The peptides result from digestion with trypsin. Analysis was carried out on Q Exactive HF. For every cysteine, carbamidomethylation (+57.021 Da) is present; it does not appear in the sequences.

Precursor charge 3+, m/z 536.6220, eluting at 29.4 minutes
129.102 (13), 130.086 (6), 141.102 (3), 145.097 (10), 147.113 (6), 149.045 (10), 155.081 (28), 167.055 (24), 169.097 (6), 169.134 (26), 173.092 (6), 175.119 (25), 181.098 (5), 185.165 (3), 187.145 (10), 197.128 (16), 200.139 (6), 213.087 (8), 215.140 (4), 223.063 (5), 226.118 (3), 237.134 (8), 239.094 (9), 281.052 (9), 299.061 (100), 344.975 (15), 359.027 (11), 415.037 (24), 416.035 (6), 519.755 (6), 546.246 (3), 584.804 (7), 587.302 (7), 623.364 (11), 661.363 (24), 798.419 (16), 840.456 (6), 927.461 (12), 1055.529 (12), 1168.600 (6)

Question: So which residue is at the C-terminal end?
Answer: The residue is arginine (R).

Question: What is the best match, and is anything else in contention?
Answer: ATAPVLQEHGNTLTR (prob. 0.99)

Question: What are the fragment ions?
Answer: 145.097 [a2] | 155.081 [b2-H2O] | 173.092 [b2] | 175.119 [y1] | 226.118 [b3-H2O] | 519.755 [y9-NH3^2+] | 584.804 [y10^2+] | 661.363 [y6] | 798.419 [y7] | 927.461 [y8] | 1055.529 [y9] | 1168.600 [y10]

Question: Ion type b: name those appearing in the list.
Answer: b2.